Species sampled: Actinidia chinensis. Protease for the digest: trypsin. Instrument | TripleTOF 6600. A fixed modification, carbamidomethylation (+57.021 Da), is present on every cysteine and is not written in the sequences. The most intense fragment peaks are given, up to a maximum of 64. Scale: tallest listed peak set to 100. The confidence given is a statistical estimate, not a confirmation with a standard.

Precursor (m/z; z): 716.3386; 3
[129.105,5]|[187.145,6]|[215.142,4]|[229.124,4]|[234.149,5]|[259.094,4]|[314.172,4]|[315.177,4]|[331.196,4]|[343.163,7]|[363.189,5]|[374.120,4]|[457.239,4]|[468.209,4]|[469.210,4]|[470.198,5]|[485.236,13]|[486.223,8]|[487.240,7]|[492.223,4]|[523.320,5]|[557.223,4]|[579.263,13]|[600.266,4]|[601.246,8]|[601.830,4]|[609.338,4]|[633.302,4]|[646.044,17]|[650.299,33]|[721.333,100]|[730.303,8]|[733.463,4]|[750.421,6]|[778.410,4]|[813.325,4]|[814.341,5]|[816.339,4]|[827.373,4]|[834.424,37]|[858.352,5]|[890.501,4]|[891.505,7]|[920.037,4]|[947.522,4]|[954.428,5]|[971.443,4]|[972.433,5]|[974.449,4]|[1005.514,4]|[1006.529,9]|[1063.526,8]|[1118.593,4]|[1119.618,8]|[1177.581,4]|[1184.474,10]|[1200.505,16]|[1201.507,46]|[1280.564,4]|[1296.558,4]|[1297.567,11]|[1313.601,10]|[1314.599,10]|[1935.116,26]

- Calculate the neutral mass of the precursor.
  Using (m/z − 1.00728) × 3, the mass is 2145.994 Da.

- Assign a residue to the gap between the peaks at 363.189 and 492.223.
  The match is glutamate (E): gap 129.034, residue mass 129.043.

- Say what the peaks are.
  - 129.105: a2
- 234.149: y2
- 259.094: int(EE)
- 343.163: int(LND)
- 363.189: y3
- 374.120: int(DEE)
- 457.239: a5
- 468.209: b5-NH3
- 485.236: b5
- 486.223: int(EELN)
- 492.223: y4
- 579.263: y5
- 600.266: b6
- 650.299: y6
- 721.333: y7
- 834.424: y8
- 858.352: b8
- 947.522: y9
- 971.443: b9
- 1200.505: b11
- 1296.558: b12-NH3
- 1313.601: b12
- 1314.599: b12 iso1

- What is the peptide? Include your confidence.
  GVDNVDEELNDLIAASEESK
How sure: 0.99